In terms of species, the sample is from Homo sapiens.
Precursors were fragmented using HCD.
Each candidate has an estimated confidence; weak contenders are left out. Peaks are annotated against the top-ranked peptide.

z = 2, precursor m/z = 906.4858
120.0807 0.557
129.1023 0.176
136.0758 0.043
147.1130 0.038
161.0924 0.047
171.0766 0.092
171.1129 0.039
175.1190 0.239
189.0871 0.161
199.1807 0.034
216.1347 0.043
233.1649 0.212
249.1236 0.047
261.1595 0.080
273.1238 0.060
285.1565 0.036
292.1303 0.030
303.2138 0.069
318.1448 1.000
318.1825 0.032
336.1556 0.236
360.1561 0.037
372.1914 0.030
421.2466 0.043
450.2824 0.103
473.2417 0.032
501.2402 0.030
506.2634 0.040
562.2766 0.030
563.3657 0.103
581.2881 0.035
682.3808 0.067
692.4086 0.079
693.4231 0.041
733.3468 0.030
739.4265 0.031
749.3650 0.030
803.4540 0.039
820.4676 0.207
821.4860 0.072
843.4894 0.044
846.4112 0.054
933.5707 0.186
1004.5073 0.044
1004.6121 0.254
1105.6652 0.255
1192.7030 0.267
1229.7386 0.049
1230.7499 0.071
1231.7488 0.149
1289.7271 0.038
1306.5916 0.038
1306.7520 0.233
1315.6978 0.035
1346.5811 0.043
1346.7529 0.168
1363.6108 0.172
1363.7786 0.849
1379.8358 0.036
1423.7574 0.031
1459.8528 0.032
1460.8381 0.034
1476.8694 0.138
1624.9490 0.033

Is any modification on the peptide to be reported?
No, nothing to report.

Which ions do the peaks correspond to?
318.1448: b3-H2O+, 120.0807: imm(F), 175.1190: y1+, 336.1556: b3+, 820.4676: y6+, 189.0871: b2+, 450.2824: y3+, 563.3657: y4+, 171.0766: b2-H2O+, 692.4086: y5+, 303.2138: y2+, 161.0924: a2+, 506.2634: b5+, 285.1565: IGN internal, 318.1825: FIG internal

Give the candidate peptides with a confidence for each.
STFIGNSTAIQELFKR
Assignment confidence: almost certain

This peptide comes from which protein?
Tubulin beta-3 chain (TUBB3, Q13509), residues 365 to 380 (not unique: other genes encoding it, 1).

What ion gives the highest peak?
The peak at m/z 318.1448 belongs to b3-H2O+, i.e. the first 3 residues (STF), charge 1+ after loss of water.